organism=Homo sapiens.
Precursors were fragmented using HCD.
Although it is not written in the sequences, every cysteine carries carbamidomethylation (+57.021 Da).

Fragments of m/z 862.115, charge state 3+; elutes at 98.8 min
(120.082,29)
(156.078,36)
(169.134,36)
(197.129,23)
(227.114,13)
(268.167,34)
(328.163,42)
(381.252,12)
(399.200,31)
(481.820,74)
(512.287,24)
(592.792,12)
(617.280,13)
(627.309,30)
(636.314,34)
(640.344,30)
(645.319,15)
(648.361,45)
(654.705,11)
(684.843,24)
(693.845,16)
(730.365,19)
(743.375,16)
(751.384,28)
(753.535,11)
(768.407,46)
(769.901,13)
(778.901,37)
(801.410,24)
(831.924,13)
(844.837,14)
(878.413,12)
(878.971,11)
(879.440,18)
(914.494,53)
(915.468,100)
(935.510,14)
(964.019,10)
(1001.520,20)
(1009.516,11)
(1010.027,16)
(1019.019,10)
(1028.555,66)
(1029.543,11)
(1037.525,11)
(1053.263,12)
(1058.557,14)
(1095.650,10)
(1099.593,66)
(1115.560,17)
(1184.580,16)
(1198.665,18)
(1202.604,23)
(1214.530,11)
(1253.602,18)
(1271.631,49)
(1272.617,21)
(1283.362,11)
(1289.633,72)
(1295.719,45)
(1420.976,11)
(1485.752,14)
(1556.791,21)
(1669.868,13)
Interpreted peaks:
156.078 → y1 +H
227.114 → y2 +A
328.163 → y3 +T
399.200 → y4 +A
512.287 → y5 +L
640.344 → y6 +Q
768.407 → y7 +Q
915.468 → y8 +F
1028.555 → y9 +L
1099.593 → y10 +A
1198.665 → y11 +V
1295.719 → y12 +P
648.361 → y12^2
617.280 → b5
730.365 → b6 +L
801.410 → b7 +A
914.494 → b8 +L
1001.520 → b9 +S
1058.557 → b10 +G
1115.560 → b11 +G
1202.604 → b12 +S
1289.633 → b13 +S
645.319 → b13^2
693.845 → b14^2 +P
1485.752 → b15 +V
743.375 → b15^2
1556.791 → b16 +A
778.901 → b16^2
1669.868 → b17 +L
751.384 → y7-17
1184.580 → b12-18
592.792 → b12-18^2
1271.631 → b13-18
1272.617 → b13-17
636.314 → b13-18^2
684.843 → b14-18^2
769.901 → b16-18^2
169.134 → internal PV-28
197.129 → internal PV
268.167 → internal PVA
381.252 → internal PVAL
120.082 → Imm-F
What it could be:
1. FGQFHLALSGGSSPVALFQQLATAH	0.99
Monoisotopic mass: 2583.3234 Da
Backbone bonds with an ion: 20 of 24
From protein: GDH/6PGL endoplasmic bifunctional protein (H6PD, O95479)
Location: 582-606
Measured neutral mass: 2583.323 Da
Stretches of unproven order: F1-H5